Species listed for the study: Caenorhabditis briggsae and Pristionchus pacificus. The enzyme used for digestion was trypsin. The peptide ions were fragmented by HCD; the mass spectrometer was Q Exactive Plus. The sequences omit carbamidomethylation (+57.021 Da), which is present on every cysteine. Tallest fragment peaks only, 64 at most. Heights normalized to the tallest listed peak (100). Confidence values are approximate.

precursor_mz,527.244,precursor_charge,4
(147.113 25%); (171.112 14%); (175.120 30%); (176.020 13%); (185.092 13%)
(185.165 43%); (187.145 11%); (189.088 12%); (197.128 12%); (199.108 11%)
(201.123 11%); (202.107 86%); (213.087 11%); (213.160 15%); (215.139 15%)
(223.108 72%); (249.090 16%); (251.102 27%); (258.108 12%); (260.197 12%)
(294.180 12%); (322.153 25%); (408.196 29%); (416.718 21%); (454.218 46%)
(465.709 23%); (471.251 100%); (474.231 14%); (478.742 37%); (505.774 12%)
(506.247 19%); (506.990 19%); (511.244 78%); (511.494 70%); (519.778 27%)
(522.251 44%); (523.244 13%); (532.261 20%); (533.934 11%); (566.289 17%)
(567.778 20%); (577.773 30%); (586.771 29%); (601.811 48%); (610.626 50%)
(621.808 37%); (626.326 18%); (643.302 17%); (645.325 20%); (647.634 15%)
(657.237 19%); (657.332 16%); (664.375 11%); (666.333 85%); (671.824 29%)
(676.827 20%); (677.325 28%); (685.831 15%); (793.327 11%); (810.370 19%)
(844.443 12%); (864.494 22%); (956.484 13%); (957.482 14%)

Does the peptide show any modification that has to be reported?
Yes, it bears oxidation on M1.

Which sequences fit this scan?
M[Oxidation]ETEEKGIELDATHEMAR [secure, 99%]

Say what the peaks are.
{"175.12": "y1", "506.25": "y4", "643.30": "y5", "322.15": "y5^2", "408.20": "y7^2", "465.71": "y8^2", "522.25": "y9^2", "586.77": "y10^2", "671.82": "y12^2", "533.93": "y14^3", "610.63": "y16^3", "577.77": "y10-H2O^2", "213.09": "b2-CH4SO", "249.09": "a2", "511.24": "parent-CH4SO^4", "511.49": "parent-CH4SO^4 13C"}

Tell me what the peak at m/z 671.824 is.
It is y12^2 at m/z 671.824: the last 12 residues (GIELDATHEMAR), charge 2+.

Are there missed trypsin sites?
It contains 1, located after K6.